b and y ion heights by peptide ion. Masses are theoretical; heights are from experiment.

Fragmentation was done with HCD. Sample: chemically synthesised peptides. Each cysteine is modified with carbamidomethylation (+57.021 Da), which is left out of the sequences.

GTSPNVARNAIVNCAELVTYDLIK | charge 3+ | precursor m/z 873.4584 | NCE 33
mz 1537.79 abund 10 "y13"
mz 1438.72 abund 24 "y12"
mz 1324.68 abund 18 "y11"
mz 1294.69 abund 22 "b13"
mz 1230.65 abund 6 "y22++"
mz 1187.13 abund 13 "y21++"
mz 1180.64 abund 43 "b12"
mz 1164.65 abund 43 "y10"
mz 1138.61 abund 5 "y20++"
mz 1093.61 abund 63 "y9"
mz 1081.59 abund 68 "y19++"
mz 1081.57 abund 68 "b11"
mz 1032.05 abund 9 "y18++"
mz 968.49 abund 47 "b10"
mz 964.57 abund 64 "y8"
mz 897.45 abund 8 "b9"
mz 851.49 abund 87 "y7"
mz 783.41 abund 6 "b8"
mz 763.38 abund 5 "b15++"
mz 752.42 abund 100 "y6"
mz 727.86 abund 13 "b14++"
mz 651.37 abund 32 "y5"
mz 647.85 abund 4 "b13++"
mz 590.83 abund 6 "b12++"
mz 556.27 abund 6 "b6"
mz 541.29 abund 16 "b11++"
mz 488.31 abund 24 "y4"
mz 484.75 abund 23 "b10++"
mz 457.20 abund 3 "b5"
mz 449.23 abund 3 "b9++"
mz 426.25 abund 3 "y7++"
mz 373.28 abund 24 "y3"
mz 260.20 abund 18 "y2"
mz 159.08 abund 9 "b2"
mz 147.11 abund 26 "y1"

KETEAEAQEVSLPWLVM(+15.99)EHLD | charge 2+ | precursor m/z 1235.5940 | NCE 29
mz 1583.78 abund 11 "y13"
mz 1454.73 abund 7 "y12"
mz 1355.67 abund 19 "y11"
mz 1315.64 abund 44 "b12"
mz 1268.63 abund 10 "y10"
mz 1202.55 abund 13 "b11"
mz 1169.08 abund 27 "b20++"
mz 1155.55 abund 100 "y9"
mz 1115.52 abund 43 "b10"
mz 1112.53 abund 22 "b19++"
mz 1016.45 abund 22 "b9"
mz 887.41 abund 22 "b8"
mz 872.42 abund 15 "y7"
mz 759.35 abund 51 "b7"
mz 759.33 abund 51 "y6"
mz 688.31 abund 20 "b6"
mz 660.27 abund 34 "y5"
mz 559.27 abund 14 "b5"
mz 513.23 abund 15 "y4"
mz 384.19 abund 30 "y3"

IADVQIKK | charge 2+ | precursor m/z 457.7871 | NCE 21
mz 801.48 abund 64 "y7"
mz 768.46 abund 4 "b7"
mz 730.45 abund 100 "y6"
mz 640.37 abund 10 "b6"
mz 615.42 abund 19 "y5"
mz 527.28 abund 10 "b5"
mz 516.35 abund 14 "y4"
mz 401.25 abund 56 "y7++"
mz 399.22 abund 5 "b4"
mz 388.29 abund 6 "y3"
mz 384.73 abund 1 "b7++"
mz 365.73 abund 25 "y6++"
mz 308.21 abund 2 "y5++"
mz 300.16 abund 25 "b3"
mz 275.21 abund 10 "y2"
mz 185.13 abund 76 "b2"
mz 147.11 abund 23 "y1"

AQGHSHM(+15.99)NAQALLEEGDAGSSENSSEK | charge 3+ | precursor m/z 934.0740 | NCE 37
mz 1425.56 abund 7 "y14"
mz 1296.52 abund 8 "y13"
mz 1262.57 abund 4 "b12"
mz 1167.48 abund 20 "y12"
mz 1149.49 abund 10 "b11"
mz 1110.45 abund 5 "y11"
mz 1078.45 abund 7 "b10"
mz 995.43 abund 29 "y10"
mz 950.39 abund 16 "b9"
mz 924.39 abund 29 "y9"
mz 879.35 abund 12 "b8"
mz 867.37 abund 12 "y8"
mz 780.34 abund 14 "y7"
mz 765.31 abund 5 "b7"
mz 693.30 abund 10 "y6"
mz 631.79 abund 14 "b12++"
mz 618.27 abund 13 "b6"
mz 575.25 abund 100 "b11++"
mz 564.26 abund 24 "y5"
mz 539.73 abund 88 "b10++"
mz 475.70 abund 46 "b9++"
mz 450.22 abund 17 "y4"
mz 440.18 abund 29 "b8++"
mz 394.18 abund 5 "b4"
mz 383.16 abund 4 "b7++"
mz 363.19 abund 9 "y3"
mz 257.12 abund 4 "b3"
mz 200.10 abund 16 "b2"
mz 147.11 abund 8 "y1"

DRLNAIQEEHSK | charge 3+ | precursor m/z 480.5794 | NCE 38
mz 1069.53 abund 1 "b9"
mz 941.47 abund 1 "y8"
mz 940.48 abund 1 "b8"
mz 870.43 abund 1 "y7"
mz 811.44 abund 2 "b7"
mz 757.35 abund 11 "y6"
mz 683.38 abund 13 "b6"
mz 629.29 abund 12 "y5"
mz 570.30 abund 100 "b5"
mz 500.25 abund 15 "y4"
mz 499.26 abund 53 "b4"
mz 385.22 abund 5 "b3"
mz 371.20 abund 18 "y3"
mz 285.65 abund 3 "b5++"
mz 272.14 abund 7 "b2"
mz 250.13 abund 4 "b4++"
mz 234.14 abund 11 "y2"
mz 186.11 abund 1 "y3++"
mz 147.11 abund 3 "y1"

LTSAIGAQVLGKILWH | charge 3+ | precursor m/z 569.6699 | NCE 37
mz 1252.76 abund 1 "b13"
mz 1221.71 abund 8 "y11"
mz 1164.69 abund 2 "y10"
mz 1139.68 abund 1 "b12"
mz 1093.65 abund 3 "y9"
mz 965.59 abund 12 "y8"
mz 954.56 abund 1 "b10"
mz 866.52 abund 28 "y7"
mz 841.48 abund 1 "b9"
mz 797.46 abund 2 "y15++"
mz 753.44 abund 31 "y6"
mz 746.94 abund 2 "y14++"
mz 742.41 abund 1 "b8"
mz 703.42 abund 1 "y13++"
mz 696.42 abund 5 "y5"
mz 667.90 abund 4 "y12++"
mz 614.35 abund 1 "b7"
mz 611.36 abund 13 "y11++"
mz 582.85 abund 2 "y10++"
mz 568.32 abund 12 "y4"
mz 547.33 abund 3 "y9++"
mz 543.31 abund 1 "b6"
mz 486.29 abund 2 "b5"
mz 483.30 abund 2 "y8++"
mz 455.24 abund 20 "y3"
mz 433.77 abund 4 "y7++"
mz 377.22 abund 1 "y6++"
mz 373.21 abund 7 "b4"
mz 342.16 abund 44 "y2"
mz 302.17 abund 2 "b3"
mz 215.14 abund 31 "b2"
mz 156.08 abund 100 "y1"

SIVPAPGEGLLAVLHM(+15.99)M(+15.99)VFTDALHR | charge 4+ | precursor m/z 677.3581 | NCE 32
mz 1155.59 abund 6 "y21++"
mz 1120.07 abund 22 "y20++"
mz 1071.55 abund 12 "y19++"
mz 978.51 abund 13 "y17++"
mz 950.00 abund 3 "y16++"
mz 893.46 abund 19 "y15++"
mz 859.44 abund 13 "y7"
mz 836.92 abund 24 "y14++"
mz 836.10 abund 7 "y23+++"
mz 803.08 abund 22 "y22+++"
mz 801.40 abund 7 "y13++"
mz 770.73 abund 9 "y21+++"
mz 751.87 abund 9 "y12++"
mz 747.05 abund 100 "y20+++"
mz 712.37 abund 10 "y6"
mz 695.32 abund 8 "y11++"
mz 611.33 abund 8 "y5"
mz 496.30 abund 10 "y4"
mz 300.19 abund 13 "b3"
mz 201.12 abund 69 "b2"
mz 175.12 abund 6 "y1"